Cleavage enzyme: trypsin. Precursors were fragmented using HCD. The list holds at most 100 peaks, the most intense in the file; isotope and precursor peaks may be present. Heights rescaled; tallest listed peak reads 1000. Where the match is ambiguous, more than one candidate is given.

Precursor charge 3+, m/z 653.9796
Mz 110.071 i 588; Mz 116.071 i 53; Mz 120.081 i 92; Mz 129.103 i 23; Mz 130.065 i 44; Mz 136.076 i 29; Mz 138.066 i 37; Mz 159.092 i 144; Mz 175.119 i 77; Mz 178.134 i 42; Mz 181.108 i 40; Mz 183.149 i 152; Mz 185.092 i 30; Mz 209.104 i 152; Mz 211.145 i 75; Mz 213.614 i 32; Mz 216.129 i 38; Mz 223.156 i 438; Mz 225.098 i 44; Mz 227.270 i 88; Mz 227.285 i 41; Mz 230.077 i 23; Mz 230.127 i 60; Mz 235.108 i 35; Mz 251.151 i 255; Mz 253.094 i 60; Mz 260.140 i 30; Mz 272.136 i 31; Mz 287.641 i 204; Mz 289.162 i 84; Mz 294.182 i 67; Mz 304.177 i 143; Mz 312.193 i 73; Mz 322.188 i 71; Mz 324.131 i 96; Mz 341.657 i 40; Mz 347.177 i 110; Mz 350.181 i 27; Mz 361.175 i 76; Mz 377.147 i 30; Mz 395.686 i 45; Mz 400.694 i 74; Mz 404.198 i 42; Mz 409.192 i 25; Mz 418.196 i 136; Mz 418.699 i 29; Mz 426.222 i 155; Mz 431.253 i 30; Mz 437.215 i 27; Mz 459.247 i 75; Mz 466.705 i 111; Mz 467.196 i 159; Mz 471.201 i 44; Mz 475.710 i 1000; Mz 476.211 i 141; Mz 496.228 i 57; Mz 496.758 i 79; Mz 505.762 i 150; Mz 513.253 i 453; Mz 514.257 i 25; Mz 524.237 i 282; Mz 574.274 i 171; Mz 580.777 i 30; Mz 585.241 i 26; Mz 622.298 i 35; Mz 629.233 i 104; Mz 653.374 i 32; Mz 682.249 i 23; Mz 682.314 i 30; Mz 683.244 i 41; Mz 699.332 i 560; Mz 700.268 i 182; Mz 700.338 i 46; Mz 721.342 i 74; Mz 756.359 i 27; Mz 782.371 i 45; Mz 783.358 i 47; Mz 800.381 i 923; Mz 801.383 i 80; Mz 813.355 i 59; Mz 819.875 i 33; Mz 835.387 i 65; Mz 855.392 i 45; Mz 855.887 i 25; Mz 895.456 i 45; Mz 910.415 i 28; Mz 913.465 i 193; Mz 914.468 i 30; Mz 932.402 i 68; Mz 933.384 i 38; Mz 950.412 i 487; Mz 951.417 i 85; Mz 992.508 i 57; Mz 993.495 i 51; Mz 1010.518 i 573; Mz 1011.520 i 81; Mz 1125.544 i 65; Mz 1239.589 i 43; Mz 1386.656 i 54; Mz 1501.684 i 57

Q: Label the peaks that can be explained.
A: y1 +R 175.119, y2 +N 289.162, y3 +H 426.222, y3(2+) 213.614, y4 +S 513.253, y5 +W 699.332, y6 +T 800.381, y6(2+) 400.694, y7 +L 913.465, y8 +P 1010.518, y8(2+) 505.762, y9 +D 1125.544, y10 +N 1239.589, y11 +F 1386.656, y12 +D 1501.684, y13(2+) +H 819.875, y14(2+) +A 855.392, b2 +HI 251.151, b3 +A 322.188, b4 +H 459.247, b4(2+) 230.127, b5 +D 574.274, b5(2+) 287.641, b6 +F 721.342, b6(2+) 361.175, b7 +N 835.387, b7(2+) 418.196, b8 +D 950.412, b8(2+) 475.710, b9(2+) +P 524.237, b10(2+) +L 580.777, y2-NH3 272.136, y3-NH3 409.192, y4-NH3 496.228, y5-NH3(2+) 341.657, y6-H2O 782.371, y6-NH3 783.358, y7-H2O 895.456, y8-H2O 992.508, y8-NH3 993.495, y8-H2O(2+) 496.758, b3-H2O 304.177, b8-H2O 932.402, b8-NH3 933.384, b8-H2O(2+) 466.705, b8-NH3(2+) 467.196, b11-H2O(2+) 622.298, a2 223.156, a4 431.253, int. AH-CO 181.108, int. PL-CO 183.149, int. AH 209.104, int. PL 211.145, int. SH 225.098, int. ND 230.077, int. HD 253.094, int. PLT-H2O 294.182, int. PLT 312.193, int. AHD 324.131, int. DFN 377.147, int. IAHD 437.215, int. AHDF 471.201, H immonium 110.071, F immonium 120.081, W immonium 159.092, b7(2+) M+1 418.699, b8(2+) M+1 476.211, y4 M+1 514.257, y5 M+1 700.338, y6 M+1 801.383, y14(2+) M+1 855.887, y7 M+1 914.468, b8 M+1 951.417, y8 M+1 1011.520

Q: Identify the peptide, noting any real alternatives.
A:
- HIAHDFNDPLTWSHNR - 0.99

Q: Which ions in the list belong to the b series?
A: b2, b3, b4, b5, b6, b7, b8, b9 and b10.

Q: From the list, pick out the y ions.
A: y1, y2, y3, y4, y5, y6, y7, y8, y9, y10, y11, y12, y13 and y14.